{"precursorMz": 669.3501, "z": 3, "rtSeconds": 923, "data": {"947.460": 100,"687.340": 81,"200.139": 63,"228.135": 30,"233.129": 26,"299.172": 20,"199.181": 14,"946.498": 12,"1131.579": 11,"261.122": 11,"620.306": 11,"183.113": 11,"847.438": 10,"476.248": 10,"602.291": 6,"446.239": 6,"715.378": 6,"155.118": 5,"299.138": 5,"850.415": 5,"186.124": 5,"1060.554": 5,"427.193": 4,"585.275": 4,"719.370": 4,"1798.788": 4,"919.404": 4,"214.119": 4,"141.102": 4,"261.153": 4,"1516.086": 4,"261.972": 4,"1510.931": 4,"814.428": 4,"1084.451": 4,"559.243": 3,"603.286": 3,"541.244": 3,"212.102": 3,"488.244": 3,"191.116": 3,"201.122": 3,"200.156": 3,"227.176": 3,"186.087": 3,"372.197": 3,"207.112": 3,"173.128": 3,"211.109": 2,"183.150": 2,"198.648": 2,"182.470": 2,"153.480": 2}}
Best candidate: NIAFSSINVIPYPNSQNK (99%)
Modifications: none; Calculated mass: 2005.0269 Da; Mass error: +0.8 ppm; Share of listed intensity explained: 81%; Neutral mass: 2005.028 Da; Residues whose order the peaks leave open: N1-I2, I7-N8, P13-N14, S15-Q16, N17-K18
Fragment annotation: 173.128 internal SI-CO | 183.113 internal SI-H2O | 186.124 internal NV-CO | 200.139 a2+ | 201.122 internal SI | 211.109 b2-NH3+ | 212.102 internal PN | 214.119 internal NV | 228.135 b2+ | 233.129 internal PY-CO | 261.122 internal PY | 261.153 y2+ | 299.138 internal PNS | 299.172 b3+ | 427.193 internal PNSQ | 446.239 b4+ | 476.248 y4+ | 602.291 b6-H2O+ | 603.286 b6-NH3+ | 620.306 b6+ | 687.340 y6+ | 715.378 b7-H2O+ | 847.438 b8+ | 850.415 y7+ | 946.498 b9+ | 947.460 y8+ | 1060.554 y9+

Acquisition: The sample: organism: Helicobacter pylori. Enzymatic digestion was performed using trypsin.